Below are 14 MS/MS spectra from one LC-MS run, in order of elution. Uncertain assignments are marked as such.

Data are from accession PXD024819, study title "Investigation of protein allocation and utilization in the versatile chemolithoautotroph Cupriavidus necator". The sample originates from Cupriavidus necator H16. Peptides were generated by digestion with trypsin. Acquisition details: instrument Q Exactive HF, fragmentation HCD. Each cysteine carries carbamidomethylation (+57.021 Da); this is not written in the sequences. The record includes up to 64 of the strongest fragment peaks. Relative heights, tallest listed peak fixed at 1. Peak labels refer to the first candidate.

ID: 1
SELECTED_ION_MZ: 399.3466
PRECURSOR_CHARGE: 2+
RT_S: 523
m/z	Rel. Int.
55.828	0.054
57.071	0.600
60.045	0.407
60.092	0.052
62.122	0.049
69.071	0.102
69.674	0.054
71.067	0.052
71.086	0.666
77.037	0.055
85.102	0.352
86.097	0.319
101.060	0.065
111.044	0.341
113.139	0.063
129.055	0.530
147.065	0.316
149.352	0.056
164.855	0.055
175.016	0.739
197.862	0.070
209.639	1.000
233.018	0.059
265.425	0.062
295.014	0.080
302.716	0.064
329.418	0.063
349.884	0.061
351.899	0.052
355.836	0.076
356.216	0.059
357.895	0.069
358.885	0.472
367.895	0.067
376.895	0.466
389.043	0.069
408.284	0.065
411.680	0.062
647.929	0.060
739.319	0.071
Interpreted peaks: -
Likeliest peptide: none found
Neutral mass: 796.679 Da

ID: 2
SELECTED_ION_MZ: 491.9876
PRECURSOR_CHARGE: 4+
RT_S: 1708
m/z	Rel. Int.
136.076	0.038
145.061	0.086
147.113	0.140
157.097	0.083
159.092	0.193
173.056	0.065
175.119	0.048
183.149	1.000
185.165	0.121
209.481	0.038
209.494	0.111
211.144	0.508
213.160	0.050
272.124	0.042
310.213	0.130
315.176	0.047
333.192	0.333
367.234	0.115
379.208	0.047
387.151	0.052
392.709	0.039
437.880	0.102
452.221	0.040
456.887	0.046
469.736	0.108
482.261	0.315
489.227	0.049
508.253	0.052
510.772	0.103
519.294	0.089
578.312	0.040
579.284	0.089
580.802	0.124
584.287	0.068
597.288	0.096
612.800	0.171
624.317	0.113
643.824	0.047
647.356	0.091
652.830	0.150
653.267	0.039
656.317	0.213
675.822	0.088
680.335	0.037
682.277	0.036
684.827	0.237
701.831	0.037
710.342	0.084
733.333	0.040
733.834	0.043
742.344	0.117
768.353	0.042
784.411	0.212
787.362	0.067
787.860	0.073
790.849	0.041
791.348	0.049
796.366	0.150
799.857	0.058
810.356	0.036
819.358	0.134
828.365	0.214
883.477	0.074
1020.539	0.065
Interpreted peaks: -
Likeliest peptide: no confident match
Neutral mass: 1963.921 Da

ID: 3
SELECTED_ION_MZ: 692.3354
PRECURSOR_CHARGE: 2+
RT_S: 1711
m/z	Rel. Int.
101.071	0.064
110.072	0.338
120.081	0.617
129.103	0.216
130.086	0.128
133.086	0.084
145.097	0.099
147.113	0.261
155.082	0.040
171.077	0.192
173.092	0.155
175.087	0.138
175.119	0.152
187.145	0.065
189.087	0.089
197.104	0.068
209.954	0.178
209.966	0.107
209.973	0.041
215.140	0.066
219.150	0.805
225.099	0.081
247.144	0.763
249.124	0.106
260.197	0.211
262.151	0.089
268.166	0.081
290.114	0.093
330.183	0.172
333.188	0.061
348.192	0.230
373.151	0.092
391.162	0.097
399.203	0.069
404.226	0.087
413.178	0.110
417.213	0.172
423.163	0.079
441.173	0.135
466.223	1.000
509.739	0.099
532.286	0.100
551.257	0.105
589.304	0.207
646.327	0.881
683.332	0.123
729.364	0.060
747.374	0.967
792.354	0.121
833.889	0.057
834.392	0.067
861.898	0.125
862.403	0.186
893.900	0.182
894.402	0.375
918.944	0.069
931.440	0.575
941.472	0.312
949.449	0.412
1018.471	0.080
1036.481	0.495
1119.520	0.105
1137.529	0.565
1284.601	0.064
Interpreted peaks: -
Likeliest peptide: no reliable match
Neutral mass: 1382.656 Da

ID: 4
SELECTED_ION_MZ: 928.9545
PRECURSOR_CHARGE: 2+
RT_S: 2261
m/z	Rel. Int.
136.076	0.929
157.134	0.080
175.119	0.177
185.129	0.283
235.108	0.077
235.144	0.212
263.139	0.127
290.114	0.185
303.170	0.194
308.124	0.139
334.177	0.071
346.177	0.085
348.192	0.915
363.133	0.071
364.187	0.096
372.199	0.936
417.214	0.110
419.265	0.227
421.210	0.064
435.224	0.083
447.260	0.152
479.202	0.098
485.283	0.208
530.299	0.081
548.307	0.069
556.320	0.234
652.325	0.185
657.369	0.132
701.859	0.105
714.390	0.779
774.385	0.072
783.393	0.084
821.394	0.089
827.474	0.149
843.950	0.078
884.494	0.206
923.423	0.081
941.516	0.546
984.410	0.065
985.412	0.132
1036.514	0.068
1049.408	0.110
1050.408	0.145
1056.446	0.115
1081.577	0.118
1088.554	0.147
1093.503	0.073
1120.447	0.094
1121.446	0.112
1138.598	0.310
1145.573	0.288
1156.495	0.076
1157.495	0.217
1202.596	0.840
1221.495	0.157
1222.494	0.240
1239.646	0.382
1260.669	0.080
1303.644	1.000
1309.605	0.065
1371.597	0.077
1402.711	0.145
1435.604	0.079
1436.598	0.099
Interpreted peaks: -
Likeliest peptide: not identified
Neutral mass: 1855.894 Da

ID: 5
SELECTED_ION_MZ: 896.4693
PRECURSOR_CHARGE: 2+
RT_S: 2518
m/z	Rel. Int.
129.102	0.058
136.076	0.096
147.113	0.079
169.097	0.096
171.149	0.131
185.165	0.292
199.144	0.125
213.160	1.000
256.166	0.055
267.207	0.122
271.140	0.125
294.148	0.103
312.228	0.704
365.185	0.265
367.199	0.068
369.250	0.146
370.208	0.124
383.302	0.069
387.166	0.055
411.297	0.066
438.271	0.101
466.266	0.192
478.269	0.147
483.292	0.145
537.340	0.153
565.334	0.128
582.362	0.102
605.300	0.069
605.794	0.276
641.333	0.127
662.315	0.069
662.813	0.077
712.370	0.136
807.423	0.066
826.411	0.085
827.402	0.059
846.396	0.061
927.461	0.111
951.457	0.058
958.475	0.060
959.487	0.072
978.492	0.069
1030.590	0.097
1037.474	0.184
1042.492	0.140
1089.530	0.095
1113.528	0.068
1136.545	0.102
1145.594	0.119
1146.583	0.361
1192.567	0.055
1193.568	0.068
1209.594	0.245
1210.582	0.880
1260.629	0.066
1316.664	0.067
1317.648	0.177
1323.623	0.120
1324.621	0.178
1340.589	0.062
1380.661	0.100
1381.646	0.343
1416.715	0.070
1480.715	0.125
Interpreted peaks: -
Likeliest peptide: unassigned
Neutral mass: 1790.924 Da

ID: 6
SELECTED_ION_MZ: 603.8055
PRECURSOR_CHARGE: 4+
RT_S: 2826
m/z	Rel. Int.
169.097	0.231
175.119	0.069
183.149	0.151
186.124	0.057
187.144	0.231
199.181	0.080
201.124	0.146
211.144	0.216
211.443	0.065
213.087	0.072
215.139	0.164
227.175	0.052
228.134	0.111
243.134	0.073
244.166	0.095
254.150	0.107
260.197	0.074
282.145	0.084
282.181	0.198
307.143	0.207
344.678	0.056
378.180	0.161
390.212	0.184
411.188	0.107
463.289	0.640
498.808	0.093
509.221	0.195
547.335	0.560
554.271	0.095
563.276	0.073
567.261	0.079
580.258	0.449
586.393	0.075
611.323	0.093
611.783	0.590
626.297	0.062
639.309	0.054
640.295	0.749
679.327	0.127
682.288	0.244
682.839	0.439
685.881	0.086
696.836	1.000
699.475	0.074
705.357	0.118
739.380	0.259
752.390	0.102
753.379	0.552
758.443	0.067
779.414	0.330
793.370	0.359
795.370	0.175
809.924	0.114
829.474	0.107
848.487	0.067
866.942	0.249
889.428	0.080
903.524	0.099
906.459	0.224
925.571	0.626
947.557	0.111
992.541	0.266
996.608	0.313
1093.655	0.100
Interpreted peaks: -
Likeliest peptide: not identified
Neutral mass: 2411.193 Da
A peptide near this m/z would explain some peaks: IPAPELGAVVIK (2+), giving b2 211.144, y2 260.197, b3 282.181, y6 586.393, y7 699.475, b9 848.487, y9 925.571, b10 947.557, y10 996.608, y11 1093.655

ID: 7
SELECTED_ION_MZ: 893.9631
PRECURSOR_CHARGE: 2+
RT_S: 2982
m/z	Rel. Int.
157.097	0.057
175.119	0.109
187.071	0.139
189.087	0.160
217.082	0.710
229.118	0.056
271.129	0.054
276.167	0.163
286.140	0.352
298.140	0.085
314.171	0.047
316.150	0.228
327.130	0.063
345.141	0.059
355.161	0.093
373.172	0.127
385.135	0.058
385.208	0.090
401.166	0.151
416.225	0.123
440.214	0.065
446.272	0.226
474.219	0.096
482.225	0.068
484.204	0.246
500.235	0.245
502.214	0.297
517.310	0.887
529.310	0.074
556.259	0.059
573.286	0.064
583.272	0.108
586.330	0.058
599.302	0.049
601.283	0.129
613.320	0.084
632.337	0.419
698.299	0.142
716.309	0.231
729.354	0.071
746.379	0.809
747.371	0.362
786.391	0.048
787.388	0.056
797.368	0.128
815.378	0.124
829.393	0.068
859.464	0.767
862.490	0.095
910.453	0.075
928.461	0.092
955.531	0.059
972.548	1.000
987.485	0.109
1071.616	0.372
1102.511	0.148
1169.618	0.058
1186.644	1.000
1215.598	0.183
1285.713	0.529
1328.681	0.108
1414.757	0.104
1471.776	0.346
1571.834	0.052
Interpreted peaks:
- 175.119: y1 +R
- 276.167: y2 +T
- 517.310: y4 +QL
- 632.337: y5 +D
- 859.464: y8 +AGV
- 928.461: b9
- 910.453: b9-H2O
Likeliest peptide: YQAHASAAKAGVDQLTR
Estimated confidence: 30%
Neutral mass: 1785.912 Da

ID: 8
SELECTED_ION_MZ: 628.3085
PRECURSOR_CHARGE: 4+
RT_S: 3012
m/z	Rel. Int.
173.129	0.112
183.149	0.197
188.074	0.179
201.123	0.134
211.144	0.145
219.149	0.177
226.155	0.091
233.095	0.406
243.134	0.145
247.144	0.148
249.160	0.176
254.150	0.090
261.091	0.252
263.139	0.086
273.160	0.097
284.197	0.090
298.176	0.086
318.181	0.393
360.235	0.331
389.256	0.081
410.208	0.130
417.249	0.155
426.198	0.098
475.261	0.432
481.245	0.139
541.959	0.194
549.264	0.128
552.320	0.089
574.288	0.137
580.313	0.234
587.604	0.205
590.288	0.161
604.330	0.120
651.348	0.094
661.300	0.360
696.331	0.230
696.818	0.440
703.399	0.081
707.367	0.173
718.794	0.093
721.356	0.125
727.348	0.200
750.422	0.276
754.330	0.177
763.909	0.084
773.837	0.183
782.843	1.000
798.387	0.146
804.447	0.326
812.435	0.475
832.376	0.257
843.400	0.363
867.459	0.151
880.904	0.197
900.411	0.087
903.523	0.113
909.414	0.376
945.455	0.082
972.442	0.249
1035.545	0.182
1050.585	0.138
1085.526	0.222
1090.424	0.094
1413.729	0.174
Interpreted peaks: -
Likeliest peptide: not identified
Neutral mass: 2509.205 Da
A peptide near this m/z would explain some peaks: AVLEFFETSGR (2+), giving b3 284.197, y5 549.264, y6 696.331, y7 843.400, y8 972.442, y9 1085.526

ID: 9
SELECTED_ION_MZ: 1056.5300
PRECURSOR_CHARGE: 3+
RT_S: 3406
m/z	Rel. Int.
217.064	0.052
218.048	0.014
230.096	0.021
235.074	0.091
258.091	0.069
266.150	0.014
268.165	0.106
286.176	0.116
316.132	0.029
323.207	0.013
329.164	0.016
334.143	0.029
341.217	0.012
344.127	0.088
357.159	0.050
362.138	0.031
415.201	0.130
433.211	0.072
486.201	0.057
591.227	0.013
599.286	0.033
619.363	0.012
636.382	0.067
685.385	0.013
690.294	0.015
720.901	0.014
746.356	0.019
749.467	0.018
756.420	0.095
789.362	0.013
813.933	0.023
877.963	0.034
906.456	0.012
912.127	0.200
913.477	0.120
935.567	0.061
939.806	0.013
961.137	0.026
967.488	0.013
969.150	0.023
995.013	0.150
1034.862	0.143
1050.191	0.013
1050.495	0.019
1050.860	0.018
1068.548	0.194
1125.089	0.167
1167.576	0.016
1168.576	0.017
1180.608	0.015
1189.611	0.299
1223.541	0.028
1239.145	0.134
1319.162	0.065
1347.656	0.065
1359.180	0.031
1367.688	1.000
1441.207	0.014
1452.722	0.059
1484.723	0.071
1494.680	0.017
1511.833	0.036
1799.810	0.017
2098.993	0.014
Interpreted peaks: -
Likeliest peptide: no reliable match
Neutral mass: 3166.568 Da

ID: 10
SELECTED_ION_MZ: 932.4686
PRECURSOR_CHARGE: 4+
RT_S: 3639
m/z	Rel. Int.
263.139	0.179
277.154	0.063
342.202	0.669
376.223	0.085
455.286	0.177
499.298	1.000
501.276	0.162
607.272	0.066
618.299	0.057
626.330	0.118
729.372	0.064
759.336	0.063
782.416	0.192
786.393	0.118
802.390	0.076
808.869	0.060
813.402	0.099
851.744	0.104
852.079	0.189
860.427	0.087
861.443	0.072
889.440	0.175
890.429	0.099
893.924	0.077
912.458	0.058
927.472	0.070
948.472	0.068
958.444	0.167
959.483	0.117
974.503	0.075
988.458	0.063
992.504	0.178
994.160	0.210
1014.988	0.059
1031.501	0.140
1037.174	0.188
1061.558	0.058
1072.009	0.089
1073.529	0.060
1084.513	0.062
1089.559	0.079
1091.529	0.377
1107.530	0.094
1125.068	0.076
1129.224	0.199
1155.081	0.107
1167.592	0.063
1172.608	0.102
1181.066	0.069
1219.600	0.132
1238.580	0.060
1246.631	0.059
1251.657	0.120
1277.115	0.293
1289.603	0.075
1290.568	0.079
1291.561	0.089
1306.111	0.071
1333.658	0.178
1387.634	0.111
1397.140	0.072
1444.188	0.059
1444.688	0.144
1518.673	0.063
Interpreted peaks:
- 499.298: y4
- 782.416: y7 +PAD
- 1251.657: y11
- 626.330: y11++
- 959.483: y16++
- 1155.081: y19++ +YID
- 1219.600: y20++ +E
- 813.402: y20+++
- 342.202: b3 +DLI
- 455.286: b4 +L
- 948.472: b8
- 1061.558: b9 +I
Likeliest peptide: DLILYESNIINEYIDERFPHPQLMPADPVQR isolated at M+1
Estimated confidence: 90%
PTMs: none | Intensity explained: 34% | Neutral mass: 3725.845 Da (M+1 peak)

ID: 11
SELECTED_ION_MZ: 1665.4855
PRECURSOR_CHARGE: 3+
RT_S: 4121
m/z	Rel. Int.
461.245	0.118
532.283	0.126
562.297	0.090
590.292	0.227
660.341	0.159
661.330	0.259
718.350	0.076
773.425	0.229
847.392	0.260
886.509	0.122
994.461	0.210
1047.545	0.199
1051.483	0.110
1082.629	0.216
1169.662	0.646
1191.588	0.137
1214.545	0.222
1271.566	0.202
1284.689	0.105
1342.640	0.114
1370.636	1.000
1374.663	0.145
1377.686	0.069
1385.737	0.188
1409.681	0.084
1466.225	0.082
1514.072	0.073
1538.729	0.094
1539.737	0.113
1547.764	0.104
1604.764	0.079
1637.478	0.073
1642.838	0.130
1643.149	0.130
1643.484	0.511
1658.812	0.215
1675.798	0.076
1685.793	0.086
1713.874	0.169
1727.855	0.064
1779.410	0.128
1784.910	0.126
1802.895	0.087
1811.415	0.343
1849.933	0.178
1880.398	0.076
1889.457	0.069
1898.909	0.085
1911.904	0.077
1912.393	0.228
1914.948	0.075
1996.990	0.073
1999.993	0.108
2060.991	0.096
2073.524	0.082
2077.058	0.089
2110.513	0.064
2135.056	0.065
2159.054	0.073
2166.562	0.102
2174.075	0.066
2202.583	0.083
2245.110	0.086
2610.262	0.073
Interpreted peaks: -
Likeliest peptide: no reliable match
Neutral mass: 4993.435 Da

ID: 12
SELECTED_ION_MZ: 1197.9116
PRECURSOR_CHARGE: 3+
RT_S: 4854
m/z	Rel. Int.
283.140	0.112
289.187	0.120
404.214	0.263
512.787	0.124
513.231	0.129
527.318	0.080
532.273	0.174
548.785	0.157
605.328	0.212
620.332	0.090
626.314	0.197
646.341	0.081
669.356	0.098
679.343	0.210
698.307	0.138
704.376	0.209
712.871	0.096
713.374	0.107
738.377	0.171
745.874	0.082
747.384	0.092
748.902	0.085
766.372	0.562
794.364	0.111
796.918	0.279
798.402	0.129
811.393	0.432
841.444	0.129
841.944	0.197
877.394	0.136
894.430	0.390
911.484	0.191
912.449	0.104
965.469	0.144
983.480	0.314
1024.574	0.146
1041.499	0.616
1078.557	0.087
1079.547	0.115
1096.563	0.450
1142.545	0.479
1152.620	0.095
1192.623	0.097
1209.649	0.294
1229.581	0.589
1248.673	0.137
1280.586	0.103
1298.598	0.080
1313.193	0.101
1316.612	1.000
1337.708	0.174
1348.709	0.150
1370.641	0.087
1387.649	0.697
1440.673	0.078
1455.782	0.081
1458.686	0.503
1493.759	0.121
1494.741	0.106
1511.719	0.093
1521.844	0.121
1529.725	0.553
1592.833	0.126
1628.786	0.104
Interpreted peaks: -
Likeliest peptide: no confident match
Neutral mass: 3590.713 Da

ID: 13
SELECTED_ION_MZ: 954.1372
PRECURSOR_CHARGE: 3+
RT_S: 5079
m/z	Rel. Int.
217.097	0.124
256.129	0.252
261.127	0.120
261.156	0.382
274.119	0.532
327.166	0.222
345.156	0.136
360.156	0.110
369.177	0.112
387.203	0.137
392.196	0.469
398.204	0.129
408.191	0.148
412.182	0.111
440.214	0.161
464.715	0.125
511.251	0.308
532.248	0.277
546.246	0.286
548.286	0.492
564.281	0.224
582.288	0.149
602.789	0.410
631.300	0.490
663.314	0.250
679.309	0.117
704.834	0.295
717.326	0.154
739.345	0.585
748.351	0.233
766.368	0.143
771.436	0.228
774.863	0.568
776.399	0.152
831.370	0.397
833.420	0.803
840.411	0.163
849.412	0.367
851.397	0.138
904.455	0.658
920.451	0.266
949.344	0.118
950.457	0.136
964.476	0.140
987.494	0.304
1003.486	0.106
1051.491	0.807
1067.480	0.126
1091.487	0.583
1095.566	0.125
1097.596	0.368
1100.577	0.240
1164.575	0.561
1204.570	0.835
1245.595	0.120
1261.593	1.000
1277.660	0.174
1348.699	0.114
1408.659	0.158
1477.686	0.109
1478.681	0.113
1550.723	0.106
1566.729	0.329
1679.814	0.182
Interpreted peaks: -
Likeliest peptide: not identified
Neutral mass: 2859.390 Da

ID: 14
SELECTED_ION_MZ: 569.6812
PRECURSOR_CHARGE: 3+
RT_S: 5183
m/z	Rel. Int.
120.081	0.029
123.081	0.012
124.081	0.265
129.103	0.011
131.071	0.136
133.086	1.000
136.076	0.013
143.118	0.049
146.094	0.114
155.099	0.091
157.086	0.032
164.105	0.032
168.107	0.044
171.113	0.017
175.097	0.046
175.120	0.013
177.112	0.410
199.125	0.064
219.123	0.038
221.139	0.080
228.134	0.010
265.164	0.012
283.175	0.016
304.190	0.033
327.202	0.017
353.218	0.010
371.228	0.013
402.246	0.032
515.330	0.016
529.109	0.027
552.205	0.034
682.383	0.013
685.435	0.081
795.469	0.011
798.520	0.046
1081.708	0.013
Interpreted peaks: -
Likeliest peptide: no confident match
Neutral mass: 1706.022 Da